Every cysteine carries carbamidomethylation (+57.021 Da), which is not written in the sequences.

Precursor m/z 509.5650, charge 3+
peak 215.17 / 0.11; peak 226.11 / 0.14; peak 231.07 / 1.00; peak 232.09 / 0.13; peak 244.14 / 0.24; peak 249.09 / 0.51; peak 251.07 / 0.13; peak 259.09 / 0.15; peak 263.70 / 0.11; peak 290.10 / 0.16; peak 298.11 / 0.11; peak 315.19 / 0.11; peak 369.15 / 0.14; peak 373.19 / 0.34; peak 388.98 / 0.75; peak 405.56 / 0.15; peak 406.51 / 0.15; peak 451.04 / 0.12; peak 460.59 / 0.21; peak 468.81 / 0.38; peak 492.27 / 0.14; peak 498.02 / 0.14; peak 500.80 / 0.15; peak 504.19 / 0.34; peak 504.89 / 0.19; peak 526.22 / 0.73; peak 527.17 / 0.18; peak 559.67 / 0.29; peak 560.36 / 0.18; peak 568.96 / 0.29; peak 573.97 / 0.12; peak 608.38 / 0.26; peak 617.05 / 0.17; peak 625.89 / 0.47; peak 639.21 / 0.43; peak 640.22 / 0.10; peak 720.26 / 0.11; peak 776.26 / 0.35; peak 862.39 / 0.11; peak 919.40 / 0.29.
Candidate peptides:
1. EFNEACHLHVDR: 99%
Monoisotopic mass: 1525.6732 Da
Error: -0.0 ppm
Explained intensity: 47%
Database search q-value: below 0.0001
Order taken from the database: E1-F2, H9-V10, D11-R12
Assigned peaks: 249.09 (a2), 263.70 (y4 2+), 290.10 (y2), 388.98 (y3 or y6 2+), 468.81 (y7 2+), 504.19 (y8 2+), 526.22 (y4), 527.17 (y4 13C), 568.96 (y9 2+), 625.89 (y10 2+), 639.21 (y5), 640.22 (y5 13C), 776.26 (y6)

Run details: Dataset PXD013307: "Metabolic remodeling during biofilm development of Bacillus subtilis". Sample source (organism): Bacillus subtilis subsp. subtilis NCIB 3610 = ATCC 6051 = DSM 10. Proteins were cut into peptides with trypsin. The fragments were produced by HCD. Expect fragment mass errors of up to 0.5 m/z.